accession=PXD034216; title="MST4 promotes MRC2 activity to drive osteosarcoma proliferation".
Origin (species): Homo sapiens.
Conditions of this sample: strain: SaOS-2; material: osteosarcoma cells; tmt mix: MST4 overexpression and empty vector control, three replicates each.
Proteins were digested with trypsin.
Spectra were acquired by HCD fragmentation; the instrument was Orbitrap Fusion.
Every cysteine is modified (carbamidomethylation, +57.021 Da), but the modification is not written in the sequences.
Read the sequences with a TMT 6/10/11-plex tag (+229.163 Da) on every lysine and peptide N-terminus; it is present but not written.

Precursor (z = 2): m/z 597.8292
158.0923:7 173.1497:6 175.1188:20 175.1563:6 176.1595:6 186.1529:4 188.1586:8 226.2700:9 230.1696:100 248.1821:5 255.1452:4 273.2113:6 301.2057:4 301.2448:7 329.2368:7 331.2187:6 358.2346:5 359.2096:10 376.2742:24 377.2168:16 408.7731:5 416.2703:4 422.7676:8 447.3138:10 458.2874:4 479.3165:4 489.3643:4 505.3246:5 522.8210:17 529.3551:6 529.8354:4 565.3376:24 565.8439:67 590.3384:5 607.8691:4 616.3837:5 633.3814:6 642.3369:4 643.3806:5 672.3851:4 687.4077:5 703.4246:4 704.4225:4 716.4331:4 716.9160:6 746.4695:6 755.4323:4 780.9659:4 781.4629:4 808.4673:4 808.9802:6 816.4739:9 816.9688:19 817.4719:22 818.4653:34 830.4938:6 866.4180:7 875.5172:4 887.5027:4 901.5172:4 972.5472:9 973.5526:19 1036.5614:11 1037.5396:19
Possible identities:
#1 VSLSSDTTR - 90%
Molecular formula: C46[13C]4H88N13[15N]O19; Monoisotopic mass: 1193.6455 Da; Precursor mass error: -1.4 ppm; Explained intensity: 29%; Bond coverage: 7 of 8; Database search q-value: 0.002; Protein: RAD51-associated protein 1 (RAD51AP1, Q96B01); Protein's organism: Homo sapiens; Order not shown by the fragments: none
Annotated peaks: 158.0923 = y1-NH3 | 175.1188 = y1 | 230.1696 = whole tag | 301.2448 = a1 | 329.2368 = b1 | 359.2096 = y3-H2O | 377.2168 = y3 | 416.2703 = b2 | 529.3551 = b3 | 616.3837 = b4 | 703.4246 = b5 | 866.4180 = y8